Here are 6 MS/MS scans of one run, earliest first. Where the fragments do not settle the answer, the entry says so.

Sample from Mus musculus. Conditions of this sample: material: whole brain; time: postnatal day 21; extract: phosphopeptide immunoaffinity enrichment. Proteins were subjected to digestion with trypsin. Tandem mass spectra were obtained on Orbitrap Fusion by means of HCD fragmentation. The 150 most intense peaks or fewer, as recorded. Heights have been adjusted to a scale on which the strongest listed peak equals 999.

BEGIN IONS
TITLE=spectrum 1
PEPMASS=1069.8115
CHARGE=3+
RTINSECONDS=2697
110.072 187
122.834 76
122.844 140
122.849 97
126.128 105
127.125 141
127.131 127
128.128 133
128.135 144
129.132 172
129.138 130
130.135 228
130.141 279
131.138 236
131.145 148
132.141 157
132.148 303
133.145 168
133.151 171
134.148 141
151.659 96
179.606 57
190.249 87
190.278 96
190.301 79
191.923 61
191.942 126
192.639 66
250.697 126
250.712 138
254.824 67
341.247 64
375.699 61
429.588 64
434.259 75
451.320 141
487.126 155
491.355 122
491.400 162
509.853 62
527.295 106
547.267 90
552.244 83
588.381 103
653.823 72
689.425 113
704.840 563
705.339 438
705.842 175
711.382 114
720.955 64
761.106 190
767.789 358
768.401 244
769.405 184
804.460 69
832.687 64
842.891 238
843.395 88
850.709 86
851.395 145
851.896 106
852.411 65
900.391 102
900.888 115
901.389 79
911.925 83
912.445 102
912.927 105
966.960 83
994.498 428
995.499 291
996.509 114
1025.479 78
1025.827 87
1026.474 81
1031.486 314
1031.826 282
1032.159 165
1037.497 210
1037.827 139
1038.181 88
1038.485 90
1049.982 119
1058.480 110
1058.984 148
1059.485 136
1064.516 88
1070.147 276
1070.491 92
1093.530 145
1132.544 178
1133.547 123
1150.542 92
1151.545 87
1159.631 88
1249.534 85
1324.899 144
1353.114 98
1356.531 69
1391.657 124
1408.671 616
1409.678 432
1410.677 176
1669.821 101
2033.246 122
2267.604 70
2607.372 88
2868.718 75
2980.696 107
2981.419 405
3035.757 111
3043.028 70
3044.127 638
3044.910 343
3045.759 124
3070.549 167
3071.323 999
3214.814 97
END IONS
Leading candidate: (tmtpro)-RLDC(cam)EDVTDPSTEHSS(ph)PEGPSPGPTR (moderate, 80%) or (tmtpro)-RLDC(cam)EDVTDPSTEHS(ph)SPEGPSPGPTR (very weak, 10%)
The fragments leave the site open.
Source protein: Transmembrane protein 200C (Tmem200c, J3QK46)
Peak labels for the first candidate: 527.295 -> y5+, 711.382 -> y7+, 768.401 -> y8+, 994.498 -> y10+, 900.391 -> y17++, 689.425 -> b3+, 1093.530 -> b6+, 547.267 -> b6++, 1408.671 -> b9+, 704.840 -> b9++, 911.925 -> b13++, 375.699 -> y8-H2O++, 1150.542 -> y12-H3PO4+, 851.395 -> y17-H3PO4++, 1391.657 -> b9-NH3+, 1058.480 -> b16-H3PO4++, 552.244 -> int. PSTEH, 110.072 -> Imm-H, 126.128 -> tag reporter, 127.125 -> tag reporter, 127.131 -> tag reporter, 128.128 -> tag reporter, 128.135 -> tag reporter, 129.132 -> tag reporter, 129.138 -> tag reporter, 130.135 -> tag reporter, 130.141 -> tag reporter, 131.138 -> tag reporter, 131.145 -> tag reporter, 132.141 -> tag reporter, 132.148 -> tag reporter, 133.145 -> tag reporter, 133.151 -> tag reporter, 134.148 -> tag reporter, 705.339 -> b9++ iso1, 705.842 -> b9++ iso2, 769.405 -> y8+ iso1, 851.896 -> y17-H3PO4++ iso1, 900.888 -> y17++ iso1, 901.389 -> y17++ iso2, 995.499 -> y10+ iso1, 996.509 -> y10+ iso2, 1058.984 -> b16-H3PO4++ iso1, 1059.485 -> b16-H3PO4++ iso2, 1151.545 -> y12-H3PO4+ iso1, 1409.678 -> b9+ iso1, 1410.677 -> b9+ iso2

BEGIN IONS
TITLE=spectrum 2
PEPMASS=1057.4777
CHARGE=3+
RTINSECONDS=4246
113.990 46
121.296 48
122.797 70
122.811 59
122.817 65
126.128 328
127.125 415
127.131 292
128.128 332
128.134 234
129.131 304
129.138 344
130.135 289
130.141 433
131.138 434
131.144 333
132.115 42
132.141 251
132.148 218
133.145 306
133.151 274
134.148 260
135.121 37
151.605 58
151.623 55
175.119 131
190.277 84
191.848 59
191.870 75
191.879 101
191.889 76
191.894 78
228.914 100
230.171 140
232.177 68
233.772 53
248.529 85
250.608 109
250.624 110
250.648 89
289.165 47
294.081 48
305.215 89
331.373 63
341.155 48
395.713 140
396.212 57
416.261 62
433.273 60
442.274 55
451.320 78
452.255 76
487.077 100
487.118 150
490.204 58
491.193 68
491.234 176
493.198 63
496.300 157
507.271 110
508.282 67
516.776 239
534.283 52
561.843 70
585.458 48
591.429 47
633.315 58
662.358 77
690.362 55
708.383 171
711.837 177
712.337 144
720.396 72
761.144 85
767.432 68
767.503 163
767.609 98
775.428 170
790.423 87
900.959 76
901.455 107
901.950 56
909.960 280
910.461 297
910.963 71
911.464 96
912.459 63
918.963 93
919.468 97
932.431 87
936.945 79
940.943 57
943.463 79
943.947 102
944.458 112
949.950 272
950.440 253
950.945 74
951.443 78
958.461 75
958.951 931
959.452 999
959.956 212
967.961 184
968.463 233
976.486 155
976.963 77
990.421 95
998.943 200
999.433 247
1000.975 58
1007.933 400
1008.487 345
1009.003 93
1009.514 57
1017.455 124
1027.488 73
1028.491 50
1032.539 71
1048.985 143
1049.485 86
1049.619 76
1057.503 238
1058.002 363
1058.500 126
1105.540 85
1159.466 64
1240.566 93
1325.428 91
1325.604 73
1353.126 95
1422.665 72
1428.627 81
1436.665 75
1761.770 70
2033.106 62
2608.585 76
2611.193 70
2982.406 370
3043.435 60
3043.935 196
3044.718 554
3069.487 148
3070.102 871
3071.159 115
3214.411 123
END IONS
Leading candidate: (tmtpro)-HGYQLEMGSDVDTETEGAAS(ph)PDHALR (very strong, 99%)
Precursor mass error: +4.0 ppm | Share of listed intensity explained: 34% | Source protein: Teneurin-1 (Tenm1, Q9WTS4)
Peak labels: 175.119 -> y1+, 496.300 -> y4+, 708.383 -> y6+, 1017.455 -> y9+, 442.274 -> b1+, 662.358 -> b3+, 790.423 -> b4+, 395.713 -> b4++, 452.255 -> b5++, 1032.539 -> b6+, 516.776 -> b6++, 1422.665 -> b10+, 711.837 -> b10++, 1048.985 -> b16++, 999.433 -> y9-H2O+, 1105.540 -> y11-H3PO4+, 305.215 -> whole tag, 126.128 -> tag reporter, 127.125 -> tag reporter, 127.131 -> tag reporter, 128.128 -> tag reporter, 128.134 -> tag reporter, 129.131 -> tag reporter, 129.138 -> tag reporter, 130.135 -> tag reporter, 130.141 -> tag reporter, 131.138 -> tag reporter, 131.144 -> tag reporter, 132.141 -> tag reporter, 132.148 -> tag reporter, 133.145 -> tag reporter, 133.151 -> tag reporter, 134.148 -> tag reporter, 396.212 -> b4++ iso1, 712.337 -> b10++ iso1, 1049.485 -> b16++ iso1

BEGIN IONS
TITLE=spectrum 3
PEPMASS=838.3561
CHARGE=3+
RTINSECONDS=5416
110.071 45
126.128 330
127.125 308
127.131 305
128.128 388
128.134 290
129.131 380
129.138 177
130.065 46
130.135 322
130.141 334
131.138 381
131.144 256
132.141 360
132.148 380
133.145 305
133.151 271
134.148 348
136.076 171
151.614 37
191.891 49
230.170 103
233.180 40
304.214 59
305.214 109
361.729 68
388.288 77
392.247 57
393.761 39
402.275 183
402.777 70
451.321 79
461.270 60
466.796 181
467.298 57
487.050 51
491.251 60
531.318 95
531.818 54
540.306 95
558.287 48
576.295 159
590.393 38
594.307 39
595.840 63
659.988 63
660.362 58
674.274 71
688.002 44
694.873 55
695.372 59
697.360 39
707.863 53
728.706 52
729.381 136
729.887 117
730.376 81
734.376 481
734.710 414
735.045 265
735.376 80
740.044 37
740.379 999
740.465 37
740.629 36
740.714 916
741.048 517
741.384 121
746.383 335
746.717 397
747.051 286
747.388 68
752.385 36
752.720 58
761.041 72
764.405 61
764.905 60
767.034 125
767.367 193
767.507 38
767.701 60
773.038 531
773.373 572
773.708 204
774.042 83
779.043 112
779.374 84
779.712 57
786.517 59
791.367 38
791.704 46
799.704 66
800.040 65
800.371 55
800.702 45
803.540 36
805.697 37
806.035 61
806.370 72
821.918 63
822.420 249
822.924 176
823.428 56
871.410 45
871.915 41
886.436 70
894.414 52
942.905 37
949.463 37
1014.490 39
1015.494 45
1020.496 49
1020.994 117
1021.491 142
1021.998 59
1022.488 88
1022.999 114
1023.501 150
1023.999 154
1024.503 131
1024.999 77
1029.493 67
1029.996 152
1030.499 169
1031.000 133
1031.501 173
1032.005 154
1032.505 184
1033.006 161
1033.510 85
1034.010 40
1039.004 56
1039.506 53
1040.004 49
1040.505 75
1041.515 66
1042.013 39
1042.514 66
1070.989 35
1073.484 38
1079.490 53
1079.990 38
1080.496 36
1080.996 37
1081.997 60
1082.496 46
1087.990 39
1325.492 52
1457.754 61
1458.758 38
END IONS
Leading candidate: (ac)-MY(ph)TSHEDIGYDLEDDRK(tmtpro) (weak, 50%) or (ac)-MYTS(ph)HEDIGYDLEDDRK(tmtpro) (very weak, 25%) or (ac)-MYT(ph)SHEDIGYDLEDDRK(tmtpro) (very weak, 15%)
The fragments leave the site open.
Source protein: Monocarboxylate transporter 14 (Slc16a14, Q8K1C7)
Peak labels for the first candidate: 451.321 -> y1+, 304.214 -> y2++, 361.729 -> y3++, 540.306 -> y6++, 707.863 -> y9++, 764.405 -> y10++, 821.918 -> y11++, 886.436 -> y12++, 590.393 -> y2-NH3+, 1040.505 -> y15-NH3++, 110.071 -> Imm-H, 136.076 -> Imm-Y, 305.214 -> whole tag, 126.128 -> tag reporter, 127.125 -> tag reporter, 127.131 -> tag reporter, 128.128 -> tag reporter, 128.134 -> tag reporter, 129.131 -> tag reporter, 129.138 -> tag reporter, 130.135 -> tag reporter, 130.141 -> tag reporter, 131.138 -> tag reporter, 131.144 -> tag reporter, 132.141 -> tag reporter, 132.148 -> tag reporter, 133.145 -> tag reporter, 133.151 -> tag reporter, 134.148 -> tag reporter, 764.905 -> y10++ iso1

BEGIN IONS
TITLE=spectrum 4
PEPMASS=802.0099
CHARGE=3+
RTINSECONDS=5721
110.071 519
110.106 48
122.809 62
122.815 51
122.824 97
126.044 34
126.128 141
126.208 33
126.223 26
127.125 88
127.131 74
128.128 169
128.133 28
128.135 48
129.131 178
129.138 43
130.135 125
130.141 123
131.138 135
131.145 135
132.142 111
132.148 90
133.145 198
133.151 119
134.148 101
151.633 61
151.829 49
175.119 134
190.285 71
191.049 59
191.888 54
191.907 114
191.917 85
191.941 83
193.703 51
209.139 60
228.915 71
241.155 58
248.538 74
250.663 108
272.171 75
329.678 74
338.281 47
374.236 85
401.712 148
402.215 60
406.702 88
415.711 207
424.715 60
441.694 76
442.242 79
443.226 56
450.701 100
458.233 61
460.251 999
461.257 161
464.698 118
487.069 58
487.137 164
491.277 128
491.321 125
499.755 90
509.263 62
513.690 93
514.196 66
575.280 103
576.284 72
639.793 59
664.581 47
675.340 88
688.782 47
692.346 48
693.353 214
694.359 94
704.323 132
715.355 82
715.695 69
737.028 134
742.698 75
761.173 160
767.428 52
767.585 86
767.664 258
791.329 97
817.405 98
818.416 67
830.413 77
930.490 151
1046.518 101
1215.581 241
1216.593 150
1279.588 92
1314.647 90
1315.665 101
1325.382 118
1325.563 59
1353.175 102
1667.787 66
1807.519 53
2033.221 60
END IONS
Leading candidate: (tmtpro)-S(ph)SSY(ph)HVSM(ox)DLLEDPTSR (very weak, 30%) or (tmtpro)-S(ph)SS(ph)YHVSM(ox)DLLEDPTSR (very weak, 25%) or (tmtpro)-S(ph)S(ph)SYHVSM(ox)DLLEDPTSR (very weak, 25%) or (tmtpro)-SSS(ph)Y(ph)HVSM(ox)DLLEDPTSR (very weak, 5%)
The fragments leave the site open.
Source protein: Sodium channel protein type 2 subunit alpha (Scn2a, B1AWN6)
Peak labels for the first candidate: 175.119 -> y1+, 460.251 -> y4+, 575.280 -> y5+, 704.323 -> y6+, 817.405 -> y7+, 930.490 -> y8+, 1279.588 -> y11+, 513.690 -> b5++, 442.242 -> y4-H2O+, 443.226 -> y4-NH3+, 1215.581 -> y11-CH4SO+, 791.329 -> b4-H3PO4+, 464.698 -> b5-H3PO4++, 688.782 -> b9-H3PO4++, 110.071 -> Imm-H, 126.128 -> tag reporter, 127.125 -> tag reporter, 127.131 -> tag reporter, 128.128 -> tag reporter, 128.133 -> tag reporter, 128.135 -> tag reporter, 129.131 -> tag reporter, 129.138 -> tag reporter, 130.135 -> tag reporter, 130.141 -> tag reporter, 131.138 -> tag reporter, 131.145 -> tag reporter, 132.142 -> tag reporter, 132.148 -> tag reporter, 133.145 -> tag reporter, 133.151 -> tag reporter, 134.148 -> tag reporter, 461.257 -> y4+ iso1, 514.196 -> b5++ iso1, 576.284 -> y5+ iso1, 818.416 -> y7+ iso1, 1216.593 -> y11-CH4SO+ iso1

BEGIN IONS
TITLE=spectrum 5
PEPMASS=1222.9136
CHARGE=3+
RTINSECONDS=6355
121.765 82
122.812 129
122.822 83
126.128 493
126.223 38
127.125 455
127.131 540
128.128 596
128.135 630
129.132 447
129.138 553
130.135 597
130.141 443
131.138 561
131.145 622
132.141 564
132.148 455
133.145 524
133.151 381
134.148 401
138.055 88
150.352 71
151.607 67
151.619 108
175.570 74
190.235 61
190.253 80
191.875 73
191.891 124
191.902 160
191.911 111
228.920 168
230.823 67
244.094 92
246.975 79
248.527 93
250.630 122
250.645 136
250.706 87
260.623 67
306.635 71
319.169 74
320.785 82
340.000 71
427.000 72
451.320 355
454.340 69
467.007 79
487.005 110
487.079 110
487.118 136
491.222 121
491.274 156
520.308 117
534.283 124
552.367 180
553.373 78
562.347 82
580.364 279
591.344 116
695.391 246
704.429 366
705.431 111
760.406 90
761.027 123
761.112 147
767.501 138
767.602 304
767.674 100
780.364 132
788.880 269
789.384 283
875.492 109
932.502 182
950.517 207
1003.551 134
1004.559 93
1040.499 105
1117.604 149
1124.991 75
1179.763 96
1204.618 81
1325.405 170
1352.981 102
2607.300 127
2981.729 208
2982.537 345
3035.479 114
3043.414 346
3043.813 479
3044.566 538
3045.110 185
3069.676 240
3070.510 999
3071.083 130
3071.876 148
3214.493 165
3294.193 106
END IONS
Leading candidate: (tmtpro)-SQALGNQNSENEALLEGDDDTLS(ph)SVDEK(tmtpro) (weak, 45%) or (tmtpro)-SQALGNQNSENEALLEGDDDTLSS(ph)VDEK(tmtpro) (weak, 40%)
The fragments leave the site open.
Source protein: Lipopolysaccharide-responsive and beige-like anchor protein (Lrba, Q9ESE1)
Peak labels for the first candidate: 451.320 -> y1+, 580.364 -> y2+, 695.391 -> y3+, 520.308 -> b2+, 591.344 -> b3+, 704.429 -> b4+, 875.492 -> b6+, 1003.551 -> b7+, 1117.604 -> b8+, 1204.618 -> b9+, 950.517 -> y6-H3PO4+, 126.128 -> tag reporter, 127.125 -> tag reporter, 127.131 -> tag reporter, 128.128 -> tag reporter, 128.135 -> tag reporter, 129.132 -> tag reporter, 129.138 -> tag reporter, 130.135 -> tag reporter, 130.141 -> tag reporter, 131.138 -> tag reporter, 131.145 -> tag reporter, 132.141 -> tag reporter, 132.148 -> tag reporter, 133.145 -> tag reporter, 133.151 -> tag reporter, 134.148 -> tag reporter, 705.431 -> b4+ iso1, 1004.559 -> b7+ iso1

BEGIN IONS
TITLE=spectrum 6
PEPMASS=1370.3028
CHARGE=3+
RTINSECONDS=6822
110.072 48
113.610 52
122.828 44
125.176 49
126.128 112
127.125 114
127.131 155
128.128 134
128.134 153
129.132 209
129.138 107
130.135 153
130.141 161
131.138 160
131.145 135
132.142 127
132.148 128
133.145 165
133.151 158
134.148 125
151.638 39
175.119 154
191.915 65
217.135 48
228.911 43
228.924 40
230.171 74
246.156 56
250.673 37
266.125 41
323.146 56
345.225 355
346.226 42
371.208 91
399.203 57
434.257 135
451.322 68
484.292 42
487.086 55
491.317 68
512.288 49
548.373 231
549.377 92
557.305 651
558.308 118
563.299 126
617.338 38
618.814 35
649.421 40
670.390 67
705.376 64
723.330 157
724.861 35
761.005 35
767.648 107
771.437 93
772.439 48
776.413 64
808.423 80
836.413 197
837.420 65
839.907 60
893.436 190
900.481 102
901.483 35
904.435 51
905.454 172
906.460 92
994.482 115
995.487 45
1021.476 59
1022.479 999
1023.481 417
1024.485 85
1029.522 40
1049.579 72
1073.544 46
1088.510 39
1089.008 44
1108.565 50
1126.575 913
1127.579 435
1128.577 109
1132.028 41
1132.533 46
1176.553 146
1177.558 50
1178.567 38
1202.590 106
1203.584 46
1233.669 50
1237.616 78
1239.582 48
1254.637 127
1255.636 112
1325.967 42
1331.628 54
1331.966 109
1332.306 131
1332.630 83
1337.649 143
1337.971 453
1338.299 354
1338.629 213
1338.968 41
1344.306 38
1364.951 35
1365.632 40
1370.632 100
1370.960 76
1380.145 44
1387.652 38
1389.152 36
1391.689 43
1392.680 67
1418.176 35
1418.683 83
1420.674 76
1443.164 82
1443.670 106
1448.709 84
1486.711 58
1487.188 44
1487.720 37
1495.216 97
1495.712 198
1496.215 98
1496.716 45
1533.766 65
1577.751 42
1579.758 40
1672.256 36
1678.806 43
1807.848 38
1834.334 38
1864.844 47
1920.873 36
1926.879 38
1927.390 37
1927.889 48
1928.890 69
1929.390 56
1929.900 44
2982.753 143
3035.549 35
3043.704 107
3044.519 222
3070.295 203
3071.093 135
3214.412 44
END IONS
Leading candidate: (tmtpro)-EEC(cam)IGEPGPFLSQSGS(ph)LEETEGHQPEETIPDVAR (strong, 85%) or (tmtpro)-EEC(cam)IGEPGPFLSQS(ph)GSLEETEGHQPEETIPDVAR (very weak, 15%)
The fragments leave the site open.
Precursor mass error: +6.9 ppm | Share of listed intensity explained: 65% | Source protein: A-kinase anchor protein SPHKAP (Sphkap, Q6NSW3)
Peak labels for the first candidate: 175.119 -> y1+, 246.156 -> y2+, 345.225 -> y3+, 557.305 -> y5+, 670.390 -> y6+, 771.437 -> y7+, 900.481 -> y8+, 1029.522 -> y9+, 1126.575 -> y10+, 1254.637 -> y11+, 1391.689 -> y12+, 1448.709 -> y13+, 724.861 -> y13++, 1577.751 -> y14+, 1678.806 -> y15+, 839.907 -> y15++, 1807.848 -> y16+, 904.435 -> y16++, 434.257 -> b1+, 563.299 -> b2+, 723.330 -> b3+, 836.413 -> b4+, 893.436 -> b5+, 1022.479 -> b6+, 1176.553 -> b8+, 1420.674 -> b10+, 1533.766 -> b11+, 1108.565 -> y10-H2O+, 1237.616 -> y11-NH3+, 618.814 -> y11-H2O++, 1088.510 -> y20-H3PO4++, 1132.028 -> y21-H3PO4++, 1239.582 -> y23-H3PO4++, 1418.176 -> y26-H3PO4++, 1495.216 -> y28-H3PO4++, 1443.164 -> b24-H3PO4++, 808.423 -> a4+, 994.482 -> a6+, 1392.680 -> a10+, 266.125 -> int. HQ, 323.146 -> int. GHQ, 399.203 -> int. PGPF, 512.288 -> int. PGPFL, 110.072 -> Imm-H, 126.128 -> tag reporter, 127.125 -> tag reporter, 127.131 -> tag reporter, 128.128 -> tag reporter, 128.134 -> tag reporter, 129.132 -> tag reporter, 129.138 -> tag reporter, 130.135 -> tag reporter, 130.141 -> tag reporter, 131.138 -> tag reporter, 131.145 -> tag reporter, 132.142 -> tag reporter, 132.148 -> tag reporter, 133.145 -> tag reporter, 133.151 -> tag reporter, 134.148 -> tag reporter, 346.226 -> y3+ iso1, 558.308 -> y5+ iso1, 772.439 -> y7+ iso1, 837.420 -> b4+ iso1, 901.483 -> y8+ iso1, 995.487 -> a6+ iso1, 1023.481 -> b6+ iso1, 1024.485 -> b6+ iso2, 1089.008 -> y20-H3PO4++ iso1, 1127.579 -> y10+ iso1, 1128.577 -> y10+ iso2, 1132.533 -> y21-H3PO4++ iso1, 1177.558 -> b8+ iso1, 1178.567 -> b8+ iso2, 1255.636 -> y11+ iso1, 1418.683 -> y26-H3PO4++ iso1, 1443.670 -> b24-H3PO4++ iso1, 1495.712 -> y28-H3PO4++ iso1, 1496.215 -> y28-H3PO4++ iso2, 1496.716 -> y28-H3PO4++ iso3